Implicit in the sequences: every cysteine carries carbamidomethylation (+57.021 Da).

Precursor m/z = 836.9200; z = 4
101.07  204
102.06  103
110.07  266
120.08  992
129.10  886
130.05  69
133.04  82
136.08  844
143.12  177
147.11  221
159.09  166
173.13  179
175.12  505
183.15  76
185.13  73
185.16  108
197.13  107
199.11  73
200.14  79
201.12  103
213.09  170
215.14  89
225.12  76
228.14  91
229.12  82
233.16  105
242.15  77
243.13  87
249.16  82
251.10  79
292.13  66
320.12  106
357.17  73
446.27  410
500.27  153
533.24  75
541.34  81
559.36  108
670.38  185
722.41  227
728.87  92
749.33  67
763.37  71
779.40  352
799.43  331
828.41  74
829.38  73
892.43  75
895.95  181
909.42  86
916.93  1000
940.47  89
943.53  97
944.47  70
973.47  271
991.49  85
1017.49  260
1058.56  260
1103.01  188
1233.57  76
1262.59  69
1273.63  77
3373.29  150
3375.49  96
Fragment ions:
y1 +R: 175.12
y4 +SAI: 446.27
y5 +I: 559.36
y6 +Y: 722.41
y12^2+: 728.87
y13^2+ +T: 779.40
y15^2+ +CD: 916.93
y16^2+ +L: 973.47
y19^2+ +GN[Deamidated]S: 1103.01
int SL-CO: 173.13
int AI: 185.13
int SL: 201.12
int LE-CO: 215.14
int LE-H2O: 225.12
int LD: 229.12
int LE: 243.13
int KLEE: 500.27
Q immonium: 101.07
E immonium: 102.06
F immonium: 120.08
C(cam) immonium: 133.04
Y immonium: 136.08
W immonium: 159.09
Best candidate: LKLEELWLDGN[Deamidated]SLCDTFRDQSTYISAIR
Confidence: 80%
Competing matches: LKLEELWLDGNSLCDTFRDQSTYISAIR as its M+1 isotope [5%]
Either deamidation, or the instrument picked a heavier isotope.
Taxon: Homo sapiens
Precursor neutral mass: 3343.651 Da

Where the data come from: The specimen is from Homo sapiens. Sample conditions: strain: HUVEC (primary human umbilical vein endothelial cells); material: endothelial cells; treatment: interleukin 1-beta; extract: nuclear protein fraction; method: label-free DDA, Q Exactive. Method used for fragmentation: HCD.